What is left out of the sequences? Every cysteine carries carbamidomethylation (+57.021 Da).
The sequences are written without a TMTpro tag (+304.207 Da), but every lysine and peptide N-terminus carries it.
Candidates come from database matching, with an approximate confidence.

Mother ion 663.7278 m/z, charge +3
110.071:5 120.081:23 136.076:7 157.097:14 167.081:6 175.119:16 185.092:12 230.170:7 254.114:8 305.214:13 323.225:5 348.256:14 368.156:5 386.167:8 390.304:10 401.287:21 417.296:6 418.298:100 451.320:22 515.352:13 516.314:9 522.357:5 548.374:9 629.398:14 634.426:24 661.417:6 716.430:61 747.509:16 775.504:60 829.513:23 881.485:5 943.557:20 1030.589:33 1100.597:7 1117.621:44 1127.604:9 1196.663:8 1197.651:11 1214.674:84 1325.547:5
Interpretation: LPFLPSSNLSLDILR
Estimated probability: 0.99
Monoisotopic mass: 1988.1631 Da
Precursor error: -0.8 ppm
Explained intensity: 85%
Backbone bonds with an ion: 12 of 14
Source protein: Proteasome maturation protein (Pomp, M0RBE4)
Taxon: Rattus norvegicus
Peak assignments: {"120.081": "Imm-F", "157.097": "internal PS-CO", "167.081": "internal PS-H2O", "175.119": "y(1)+", "185.092": "internal PS", "305.214": "tag ion", "386.167": "internal PSSN", "390.304": "a(1)+", "401.287": "y(3)+", "418.298": "b(1)+", "515.352": "b(2)+", "516.314": "y(4)+", "629.398": "y(5)+", "634.426": "a(3)+", "716.430": "y(6)+", "747.509": "a(4)+", "775.504": "b(4)+", "829.513": "y(7)+", "943.557": "y(8)+", "1030.589": "y(9)+", "1100.597": "y(10)-NH3+", "1117.621": "y(10)+", "1196.663": "y(11)-H2O+", "1197.651": "y(11)-NH3+", "1214.674": "y(11)+"}

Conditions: The sample material stems from Rattus norvegicus. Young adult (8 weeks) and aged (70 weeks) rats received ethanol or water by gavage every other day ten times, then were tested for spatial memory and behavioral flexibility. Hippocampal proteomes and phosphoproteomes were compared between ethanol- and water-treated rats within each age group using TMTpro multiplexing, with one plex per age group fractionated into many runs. Experimental condition: material: hippocampus; time: aged (70 weeks old at start); tmt mix: ethanol gavage and water gavage rats; fraction: 24. The digest was prepared with trypsin. The spectra were recorded on Q Exactive HF.